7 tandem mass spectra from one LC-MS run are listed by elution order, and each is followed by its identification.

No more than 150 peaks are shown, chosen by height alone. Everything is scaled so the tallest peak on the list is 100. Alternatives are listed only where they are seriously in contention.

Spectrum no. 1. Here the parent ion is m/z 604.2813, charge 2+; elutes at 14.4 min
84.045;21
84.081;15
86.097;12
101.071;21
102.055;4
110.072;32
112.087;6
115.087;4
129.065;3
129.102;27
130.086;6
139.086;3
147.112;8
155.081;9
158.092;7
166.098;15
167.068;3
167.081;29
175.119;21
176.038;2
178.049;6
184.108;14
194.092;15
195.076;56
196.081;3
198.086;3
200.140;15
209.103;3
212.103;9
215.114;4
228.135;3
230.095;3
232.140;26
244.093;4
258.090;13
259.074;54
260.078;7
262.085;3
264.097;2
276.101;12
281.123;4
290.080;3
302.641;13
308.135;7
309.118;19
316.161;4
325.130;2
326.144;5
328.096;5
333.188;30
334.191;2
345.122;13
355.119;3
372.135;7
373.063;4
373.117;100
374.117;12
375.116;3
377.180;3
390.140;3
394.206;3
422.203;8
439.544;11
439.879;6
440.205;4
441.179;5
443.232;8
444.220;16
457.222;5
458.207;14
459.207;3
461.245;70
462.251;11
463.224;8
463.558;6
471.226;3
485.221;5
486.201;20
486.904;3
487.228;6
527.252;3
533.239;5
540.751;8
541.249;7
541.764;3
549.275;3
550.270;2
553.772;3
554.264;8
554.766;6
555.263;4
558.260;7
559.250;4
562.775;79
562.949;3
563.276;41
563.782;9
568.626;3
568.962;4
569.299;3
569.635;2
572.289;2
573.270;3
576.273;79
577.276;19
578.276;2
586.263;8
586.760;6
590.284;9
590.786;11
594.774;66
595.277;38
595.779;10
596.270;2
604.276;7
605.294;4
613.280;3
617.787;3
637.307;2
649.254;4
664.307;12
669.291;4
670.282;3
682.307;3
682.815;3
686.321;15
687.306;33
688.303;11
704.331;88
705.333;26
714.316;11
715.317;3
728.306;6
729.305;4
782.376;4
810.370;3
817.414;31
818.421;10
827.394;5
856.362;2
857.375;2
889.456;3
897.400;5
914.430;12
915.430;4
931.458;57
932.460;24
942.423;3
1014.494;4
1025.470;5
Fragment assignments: y1 +R = 175.119, y2 +G = 232.140, y3 +T = 333.188, y4 +Q = 461.245, y5 +D = 576.273, y6 +Q = 704.331, y7 +L = 817.414, y8 +N = 931.458, b2 +QM[Oxidation] = 276.101, b3 +N = 390.140, y1-NH3 = 158.092, y2-NH3 = 215.114, y3-NH3 = 316.161, y4-H2O = 443.232, y4-NH3 = 444.220, y5-H2O = 558.260, y5-NH3 = 559.250, y6-H2O = 686.321, y6-NH3 = 687.306, y8-NH3 = 914.430, y8-H2O 2+ = 457.222, y9-CH4SO = 1014.494, b2-CH4SO = 212.103, b2-H2O = 258.090, b2-NH3 = 259.074, b3-CH4SO = 326.144, b3-H2O = 372.135, b3-NH3 = 373.117, b4-H2O = 485.221, b4-NH3 = 486.201, b5-H2O = 613.280, b6-H2O = 728.306, b7-CH4SO = 810.370, b7-H2O = 856.362, a1 = 101.071, precursor-H2O 2+ = 594.774, int. NL-CO = 200.140, int. NL = 228.135, int. QD = 244.093, int. M[Oxidation]N = 262.085, immonium Q-NH3 = 84.045, immonium L/I = 86.097, immonium R-NH3 = 112.087, b2-NH3 isotope = 260.078, y3 isotope = 334.191, b3-NH3 isotope = 374.117, y4 isotope = 462.251, y5 isotope = 577.276, y5 2nd isotope = 578.276, precursor-H2O 2+ isotope = 595.277, precursor-H2O 2+ 2nd isotope = 595.779, y6-NH3 isotope = 688.303, y6 isotope = 705.333, b6-H2O isotope = 729.305, y7 isotope = 818.421, y8-NH3 isotope = 915.430, y8 isotope = 932.460
Top hit: QM[Oxidation]NLQDQTGR via the M+1 peak, 99%
Modified residues: oxidation on M2; Source protein: Dynein light chain type 1 2 (EmuJ_000967000, A0A068YI72); Residues: 200-209; Organism: Echinococcus multilocularis

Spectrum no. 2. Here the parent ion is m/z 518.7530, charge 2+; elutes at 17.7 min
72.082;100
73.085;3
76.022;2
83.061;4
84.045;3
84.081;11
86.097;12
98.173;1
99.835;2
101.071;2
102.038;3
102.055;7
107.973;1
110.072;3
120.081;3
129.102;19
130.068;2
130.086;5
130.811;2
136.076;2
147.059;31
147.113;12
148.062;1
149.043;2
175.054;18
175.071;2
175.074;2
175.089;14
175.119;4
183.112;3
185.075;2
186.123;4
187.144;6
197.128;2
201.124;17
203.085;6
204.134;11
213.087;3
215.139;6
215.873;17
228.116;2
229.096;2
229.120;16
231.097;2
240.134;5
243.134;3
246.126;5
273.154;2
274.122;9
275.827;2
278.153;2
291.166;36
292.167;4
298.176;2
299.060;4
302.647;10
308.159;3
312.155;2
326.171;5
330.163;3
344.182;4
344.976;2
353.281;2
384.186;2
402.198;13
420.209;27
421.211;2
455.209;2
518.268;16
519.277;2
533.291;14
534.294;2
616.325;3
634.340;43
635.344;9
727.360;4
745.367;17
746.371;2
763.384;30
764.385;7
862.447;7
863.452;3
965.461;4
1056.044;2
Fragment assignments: y1 +K = 147.113, y2 +G = 204.134, y3 +S = 291.166, y4 +E = 420.209, y5 +I = 533.291, y6 +T = 634.340, y7 +E = 763.384, y8 +V = 862.447, y9 +C = 965.461, b2 +AC = 175.054, b3 +V = 274.122, y1-H2O = 129.102, y1-NH3 = 130.086, y2-H2O = 186.123, y3-H2O = 273.154, y4-H2O = 402.198, y6-H2O = 616.325, y7-H2O = 745.367, a2 = 147.059, a3 = 246.126, int. CV-CO = 175.089, int. TI-CO = 187.144, int. TI-H2O = 197.128, int. VE-CO = 201.124, int. CV = 203.085, int. ET-H2O = 213.087, int. TI = 215.139, int. VE = 229.120, int. ET = 231.097, int. IE = 243.134, int. VET-H2O = 312.155, int. ETI-H2O = 326.171, int. VET = 330.163, int. ETI = 344.182, immonium V = 72.082, immonium E-H2O = 84.045, immonium K-NH3 = 84.081, immonium L/I = 86.097, immonium E = 102.055, immonium V isotope = 73.085, a2 isotope = 148.062, y3 isotope = 292.167, y4 isotope = 421.211, y5 isotope = 534.294, y6 isotope = 635.344, y7-H2O isotope = 746.371, y7 isotope = 764.385, y8 isotope = 863.452
Top hit: ACVETIESGK, 99%
Modified residues: none; Source protein: Isocitrate dehydrogenase [NADP] (EmuJ_001068500, A0A068YDW6); Residues: 372-381; Organism: Echinococcus multilocularis

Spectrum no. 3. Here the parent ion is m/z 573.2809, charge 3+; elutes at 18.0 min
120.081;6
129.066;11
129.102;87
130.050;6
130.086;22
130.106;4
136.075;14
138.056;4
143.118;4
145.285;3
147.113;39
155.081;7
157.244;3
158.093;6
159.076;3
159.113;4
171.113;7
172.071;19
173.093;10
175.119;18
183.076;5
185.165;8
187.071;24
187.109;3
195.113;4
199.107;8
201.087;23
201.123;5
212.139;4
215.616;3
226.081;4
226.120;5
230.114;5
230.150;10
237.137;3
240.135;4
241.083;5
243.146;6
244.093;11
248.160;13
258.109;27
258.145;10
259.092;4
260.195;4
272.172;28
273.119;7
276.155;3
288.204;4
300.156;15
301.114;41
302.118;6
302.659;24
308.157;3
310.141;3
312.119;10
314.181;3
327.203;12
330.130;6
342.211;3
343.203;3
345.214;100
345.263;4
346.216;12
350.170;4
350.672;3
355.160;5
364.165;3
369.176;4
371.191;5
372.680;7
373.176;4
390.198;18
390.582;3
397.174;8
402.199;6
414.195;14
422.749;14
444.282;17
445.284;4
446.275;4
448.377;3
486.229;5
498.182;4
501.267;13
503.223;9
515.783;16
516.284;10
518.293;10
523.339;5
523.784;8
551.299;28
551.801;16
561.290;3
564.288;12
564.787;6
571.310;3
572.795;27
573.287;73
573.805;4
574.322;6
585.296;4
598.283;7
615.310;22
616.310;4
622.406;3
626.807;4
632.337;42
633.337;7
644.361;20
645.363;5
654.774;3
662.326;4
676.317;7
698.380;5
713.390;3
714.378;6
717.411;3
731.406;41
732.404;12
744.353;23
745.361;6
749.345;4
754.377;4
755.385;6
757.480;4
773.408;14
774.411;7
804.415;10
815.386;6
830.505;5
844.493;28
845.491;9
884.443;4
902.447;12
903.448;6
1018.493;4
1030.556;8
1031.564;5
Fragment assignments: y1 +K = 147.113, y2 +T = 248.160, y3 +P = 345.214, y4 +V = 444.282, y6 +AE = 644.361, y7 +E = 773.408, y8 +E = 902.447, b2 +TK = 230.150, b4 +GD = 402.199, b5 +V = 501.267, b6 +N = 615.310, b6 2+ = 308.157, b7 +E = 744.353, b7 2+ = 372.680, b8 +A = 815.386, y1-H2O = 129.102, y1-NH3 = 130.086, y3-H2O = 327.203, y8-H2O = 884.443, b2-H2O = 212.139, b6-NH3 = 598.283, b7-NH3 2+ = 364.165, int. AEV = 300.156, int. EAE-H2O = 312.119, int. EAE = 330.130, int. VNEA = 414.195, y1-H2O isotope = 130.106, y3 isotope = 346.216, y4 isotope = 445.284, b6 isotope = 616.310, y6 isotope = 645.363, b7 isotope = 745.361, y7 isotope = 774.411, y8 isotope = 903.448
Top hit: TKGDVNEAEEAEVPTK via the M+1 peak, 99%
Modified residues: none; Source protein: Zinc finger CCCH domain-containing protein 14 (EmuJ_000772600, A0A068YD64); Residues: 296-311; Organism: Echinococcus multilocularis

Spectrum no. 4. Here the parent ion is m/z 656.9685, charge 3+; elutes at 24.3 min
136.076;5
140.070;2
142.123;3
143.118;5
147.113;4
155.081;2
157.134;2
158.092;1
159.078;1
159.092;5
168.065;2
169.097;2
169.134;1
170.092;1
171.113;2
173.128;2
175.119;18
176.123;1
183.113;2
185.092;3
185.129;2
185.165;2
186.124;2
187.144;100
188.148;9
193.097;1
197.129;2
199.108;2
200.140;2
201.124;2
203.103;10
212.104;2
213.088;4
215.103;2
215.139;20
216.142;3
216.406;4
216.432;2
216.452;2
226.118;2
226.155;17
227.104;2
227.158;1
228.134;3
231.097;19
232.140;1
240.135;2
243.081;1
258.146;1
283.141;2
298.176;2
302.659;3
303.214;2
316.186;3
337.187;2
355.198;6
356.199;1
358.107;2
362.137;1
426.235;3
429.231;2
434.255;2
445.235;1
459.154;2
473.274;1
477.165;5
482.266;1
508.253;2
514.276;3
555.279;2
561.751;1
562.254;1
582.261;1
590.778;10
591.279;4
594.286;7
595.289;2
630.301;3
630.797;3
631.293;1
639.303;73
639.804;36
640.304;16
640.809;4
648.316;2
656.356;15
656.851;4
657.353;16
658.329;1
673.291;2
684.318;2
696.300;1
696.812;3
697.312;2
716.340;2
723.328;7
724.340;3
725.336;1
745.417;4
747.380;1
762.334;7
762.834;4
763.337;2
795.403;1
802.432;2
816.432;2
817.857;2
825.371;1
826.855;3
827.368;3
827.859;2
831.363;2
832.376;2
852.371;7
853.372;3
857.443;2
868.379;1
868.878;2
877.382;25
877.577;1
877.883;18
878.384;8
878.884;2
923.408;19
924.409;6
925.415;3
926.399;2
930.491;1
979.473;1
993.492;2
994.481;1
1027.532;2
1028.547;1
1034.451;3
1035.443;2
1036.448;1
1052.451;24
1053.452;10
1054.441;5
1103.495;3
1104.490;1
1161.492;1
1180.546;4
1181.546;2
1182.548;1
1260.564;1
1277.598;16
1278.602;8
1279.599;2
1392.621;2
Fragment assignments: y1 +R = 175.119, y2 +K = 303.214, y3 +M = 434.255, y4 +C[Carbamidomethyl] = 594.286, y5 +E = 723.328, y6 +E = 852.371, y7 +A = 923.408, y8 +E = 1052.451, y9 +K = 1180.546, y9 2+ = 590.778, y10 +P = 1277.598, y10 2+ = 639.303, y11 +D = 1392.621, y11 2+ = 696.812, y12 2+ +M = 762.334, y13 2+ +E = 826.855, y14 2+ +T = 877.382, b2 +TL = 215.139, b3 +T = 316.186, y1-NH3 = 158.092, y9-NH3 2+ = 582.261, y10-NH3 = 1260.564, y10-H2O 2+ = 630.301, y13-H2O 2+ = 817.857, y14-H2O 2+ = 868.379, b2-H2O = 197.129, b3-H2O = 298.176, b6-H2O = 673.291, a2 = 187.144, int. DP-CO = 185.092, int. TE-CO = 203.103, int. DP = 213.088, int. PK = 226.155, int. TE = 231.097, int. KE-H2O = 240.135, int. KE = 258.146, int. PKE-H2O = 337.187, int. PKE = 355.198, int. TEM = 362.137, int. PKEA = 426.235, int. TEMD = 477.165, int. PKEAE = 555.279, int. PKEAEE = 684.318, y1 isotope = 176.123, a2 isotope = 188.148, b2 isotope = 216.142, int. PK isotope = 227.158, int. PKE isotope = 356.199, y9 2+ isotope = 591.279, y4 isotope = 595.289, y10-H2O 2+ isotope = 630.797, y10-H2O 2+ 2nd isotope = 631.293, y10 2+ isotope = 639.804, y10 2+ 2nd isotope = 640.304, y10 2+ 3rd isotope = 640.809, y11 2+ isotope = 697.312, y12 2+ isotope = 762.834, y12 2+ 2nd isotope = 763.337, y6 isotope = 853.372, y14-H2O 2+ isotope = 868.878, y14 2+ isotope = 877.883, y14 2+ 2nd isotope = 878.384, y14 2+ 3rd isotope = 878.884, y7 isotope = 924.409, y7 2nd isotope = 925.415, y8 isotope = 1053.452, y9 isotope = 1181.546, y9 2nd isotope = 1182.548, y10 isotope = 1278.602, y10 2nd isotope = 1279.599
Top hit: TLTEMDPKEAEEC[Carbamidomethyl]MKR via the M+1 peak, 99%
Modified residues: carbamidomethylation on C13; Source protein: Hsp90 chaperone protein kinase-targeting subunit (EmuJ_000920400, A0A068YH70); Residues: 325-340; Organism: Echinococcus multilocularis

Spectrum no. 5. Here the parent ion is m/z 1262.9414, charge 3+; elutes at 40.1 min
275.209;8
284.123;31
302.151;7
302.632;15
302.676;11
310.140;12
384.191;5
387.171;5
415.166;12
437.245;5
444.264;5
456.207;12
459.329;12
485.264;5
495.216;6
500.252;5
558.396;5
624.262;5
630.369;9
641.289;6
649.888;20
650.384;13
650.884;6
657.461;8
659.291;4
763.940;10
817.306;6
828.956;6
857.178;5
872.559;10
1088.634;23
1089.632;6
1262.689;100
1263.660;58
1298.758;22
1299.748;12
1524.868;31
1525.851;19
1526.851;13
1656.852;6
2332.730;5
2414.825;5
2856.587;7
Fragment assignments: y2 +KK = 275.209, y4 +AL = 459.329, y5 +V = 558.396, y6 +V = 657.461, y8 +SQ = 872.559, y10 +SE = 1088.634, y12 +PI = 1298.758, y12 2+ = 649.888, y14 +PE = 1524.868, b4 = 384.191, b6 +EQ = 641.289, b5-H2O = 495.216, b6-NH3 = 624.262, int. PEG = 284.123, int. GML = 302.151, int. PEGM = 415.166, int. PTEQ = 456.207, int. PEGMLM = 659.291, y12 2+ isotope = 650.384, y12 2+ 2nd isotope = 650.884, y10 isotope = 1089.632
Top hit: ANPTEQMDDSVGVEEPEGMLMPEPISESQVVALKK via the M+2 peak, 90%
Modified residues: none; Source protein: Calpain A (EmuJ_000911200, A0A068Y9K5); Residues: 571-605; Organism: Echinococcus multilocularis

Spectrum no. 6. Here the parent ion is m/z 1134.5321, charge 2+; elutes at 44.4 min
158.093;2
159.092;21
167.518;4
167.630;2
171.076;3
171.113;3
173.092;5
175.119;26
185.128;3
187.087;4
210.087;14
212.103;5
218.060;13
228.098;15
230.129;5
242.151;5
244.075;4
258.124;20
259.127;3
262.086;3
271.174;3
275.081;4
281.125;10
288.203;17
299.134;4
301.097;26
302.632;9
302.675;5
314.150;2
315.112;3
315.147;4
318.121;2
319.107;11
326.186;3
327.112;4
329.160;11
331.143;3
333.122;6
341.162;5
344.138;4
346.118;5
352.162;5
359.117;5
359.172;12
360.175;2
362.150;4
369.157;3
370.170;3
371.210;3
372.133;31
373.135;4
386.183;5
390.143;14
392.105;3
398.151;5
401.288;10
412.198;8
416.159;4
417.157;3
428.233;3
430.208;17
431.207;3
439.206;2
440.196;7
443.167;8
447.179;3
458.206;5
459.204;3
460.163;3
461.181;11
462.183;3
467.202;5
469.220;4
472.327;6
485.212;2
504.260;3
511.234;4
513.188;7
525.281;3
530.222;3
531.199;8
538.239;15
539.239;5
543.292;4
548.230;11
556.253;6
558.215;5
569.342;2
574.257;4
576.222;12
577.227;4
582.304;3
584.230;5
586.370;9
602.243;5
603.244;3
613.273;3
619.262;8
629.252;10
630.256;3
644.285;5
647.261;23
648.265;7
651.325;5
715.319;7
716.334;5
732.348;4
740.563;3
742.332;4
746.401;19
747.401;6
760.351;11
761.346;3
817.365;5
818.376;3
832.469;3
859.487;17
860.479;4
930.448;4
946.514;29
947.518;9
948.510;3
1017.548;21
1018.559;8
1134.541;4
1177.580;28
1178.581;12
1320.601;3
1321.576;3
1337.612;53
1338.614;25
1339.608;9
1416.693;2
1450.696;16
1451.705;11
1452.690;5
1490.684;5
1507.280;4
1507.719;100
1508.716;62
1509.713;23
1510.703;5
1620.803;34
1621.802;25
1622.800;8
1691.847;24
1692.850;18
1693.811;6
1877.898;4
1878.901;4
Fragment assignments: y1 +R = 175.119, y2 +L = 288.203, y3 +I = 401.288, y4 +A = 472.327, y5 +N = 586.370, y6 +C[Carbamidomethyl] = 746.401, y7 +L = 859.487, y8 +S = 946.514, y9 +A = 1017.548, y10 +C[Carbamidomethyl] = 1177.580, y11 +C[Carbamidomethyl] = 1337.612, y12 +L = 1450.696, y13 +G = 1507.719, y14 +I = 1620.803, y15 +A = 1691.847, y16 +W = 1877.898, b2 +GC[Carbamidomethyl] = 218.060, b3 +T = 319.107, b4 +A = 390.143, b5 +W = 576.222, b6 +A = 647.261, b7 +I = 760.351, b8 +G = 817.365, b9 +L = 930.448, y1-NH3 = 158.093, y2-NH3 = 271.174, y5-NH3 = 569.342, y11-NH3 = 1320.601, y13-NH3 = 1490.684, b3-H2O = 301.097, b4-H2O = 372.133, b5-H2O = 558.215, b6-H2O = 629.252, b7-H2O = 742.332, a4 = 362.150, a5 = 548.230, a6 = 619.262, a7 = 732.348, int. IG = 171.113, int. TA = 173.092, int. AI = 185.128, int. AW-CO = 230.129, int. AIG = 242.151, int. C[Carbamidomethyl]T-H2O = 244.075, int. AW = 258.124, int. C[Carbamidomethyl]T = 262.086, int. C[Carbamidomethyl]N = 275.081, int. C[Carbamidomethyl]TA-H2O = 315.112, int. AWA = 329.160, int. GLC[Carbamidomethyl] = 331.143, int. C[Carbamidomethyl]TA = 333.122, int. TAW-H2O = 341.162, int. C[Carbamidomethyl]NA = 346.118, int. TAW = 359.172, int. WAI = 371.210, int. C[Carbamidomethyl]C[Carbamidomethyl]A = 392.105, int. TAWA = 430.208, int. LC[Carbamidomethyl]NA = 459.204, immonium W = 159.092, int. AW isotope = 259.127, int. TAW isotope = 360.175, b4-H2O isotope = 373.135, b5 isotope = 577.227, b6-H2O isotope = 630.256, b6 isotope = 648.265, y6 isotope = 747.401, b8 isotope = 818.376, y8 isotope = 947.518, y9 isotope = 1018.559, y10 isotope = 1178.581, y11 isotope = 1338.614, y11 2nd isotope = 1339.608, y12 isotope = 1451.705, y13 isotope = 1508.716, y13 2nd isotope = 1509.713, y14 isotope = 1621.802, y14 2nd isotope = 1622.800, y15 isotope = 1692.850, y16 isotope = 1878.901
Top hit: GC[Carbamidomethyl]TAWAIGLC[Carbamidomethyl]C[Carbamidomethyl]ASLC[Carbamidomethyl]NAILR via the M+1 peak, 99%
Modified residues: carbamidomethylation on C2, carbamidomethylation on C10, carbamidomethylation on C11 and carbamidomethylation on C15; Source protein: L-lactate dehydrogenase (U6HPC6); Residues: 243-262; Organism: Echinococcus multilocularis

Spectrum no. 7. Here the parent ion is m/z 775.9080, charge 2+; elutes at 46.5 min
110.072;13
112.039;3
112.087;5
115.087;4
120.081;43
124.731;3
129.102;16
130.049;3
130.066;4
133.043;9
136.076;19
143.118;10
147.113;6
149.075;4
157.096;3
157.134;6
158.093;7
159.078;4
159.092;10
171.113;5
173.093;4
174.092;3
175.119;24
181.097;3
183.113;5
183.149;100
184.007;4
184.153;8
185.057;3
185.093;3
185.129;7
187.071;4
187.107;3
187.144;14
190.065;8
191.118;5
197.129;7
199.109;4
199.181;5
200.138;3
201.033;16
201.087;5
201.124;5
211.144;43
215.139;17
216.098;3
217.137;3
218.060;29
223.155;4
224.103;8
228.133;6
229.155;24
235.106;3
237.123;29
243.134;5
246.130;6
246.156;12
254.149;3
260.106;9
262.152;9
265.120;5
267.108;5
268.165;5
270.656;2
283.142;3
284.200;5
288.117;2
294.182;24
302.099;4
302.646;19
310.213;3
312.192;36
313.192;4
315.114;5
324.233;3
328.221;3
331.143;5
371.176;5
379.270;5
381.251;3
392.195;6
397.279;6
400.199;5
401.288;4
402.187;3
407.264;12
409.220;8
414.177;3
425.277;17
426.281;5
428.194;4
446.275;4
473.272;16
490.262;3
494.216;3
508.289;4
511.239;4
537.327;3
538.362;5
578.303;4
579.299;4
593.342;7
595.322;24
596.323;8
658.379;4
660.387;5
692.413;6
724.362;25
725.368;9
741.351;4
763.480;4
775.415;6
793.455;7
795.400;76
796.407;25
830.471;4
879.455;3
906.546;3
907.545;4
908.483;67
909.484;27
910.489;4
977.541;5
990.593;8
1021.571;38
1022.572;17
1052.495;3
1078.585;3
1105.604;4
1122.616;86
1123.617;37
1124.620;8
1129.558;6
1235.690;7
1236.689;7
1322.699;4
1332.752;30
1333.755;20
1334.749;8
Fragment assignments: y1 +R = 175.119, y2 +S = 262.152, y3 +F = 409.220, y4 +V = 508.289, y5 +S = 595.322, y6 +E = 724.362, y7 +A = 795.400, y8 +I = 908.483, y9 +L = 1021.571, y10 +T = 1122.616, y11 +I = 1235.690, y12 +P = 1332.752, b2 +GC[Carbamidomethyl] = 218.060, b3 +P = 315.114, b4 +I = 428.194, y1-NH3 = 158.093, y3-NH3 = 392.195, b5-H2O = 511.239, a2 = 190.065, a4 = 400.199, int. IA-CO = 157.134, int. AE-CO = 173.093, int. PI-CO = 183.149, int. IA = 185.129, int. SV = 187.107, int. IT-CO = 187.144, int. IT-H2O = 197.129, int. AE = 201.087, int. PI = 211.144, int. IT = 215.139, int. FS = 235.106, int. AES = 288.117, int. PIT-H2O = 294.182, int. ITL-H2O = 310.213, int. PIT = 312.192, int. ITL = 328.221, int. C[Carbamidomethyl]PI = 371.176, int. PITL = 425.277, int. PITLI = 538.362, immonium R-NH3 = 112.087, immonium F = 120.081, immonium C(cam) = 133.043, int. PI-CO isotope = 184.153, int. PITL isotope = 426.281, y5 isotope = 596.323, y6 isotope = 725.368, y7 isotope = 796.407, y8 isotope = 909.484, y8 2nd isotope = 910.489, y9 isotope = 1022.572, y10 isotope = 1123.617, y10 2nd isotope = 1124.620, y11 isotope = 1236.689, y12 isotope = 1333.755, y12 2nd isotope = 1334.749
Top hit: GC[Carbamidomethyl]PITLIAESVFSR via the M+1 peak, 99%
Modified residues: carbamidomethylation on C2; Source protein: 6-phosphogluconate dehydrogenase, decarboxylating (EmuJ_000846400, A0A068Y8L0); Residues: 277-290; Organism: Echinococcus multilocularis

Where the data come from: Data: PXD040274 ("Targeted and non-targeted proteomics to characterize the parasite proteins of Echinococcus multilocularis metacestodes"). The sample originates from Echinococcus multilocularis. Experimental condition: material: metacestode vesicle tissue; method: nanoLC C18, Q Exactive, data-dependent label-free. The protease used was trypsin. Acquired with HCD fragmentation.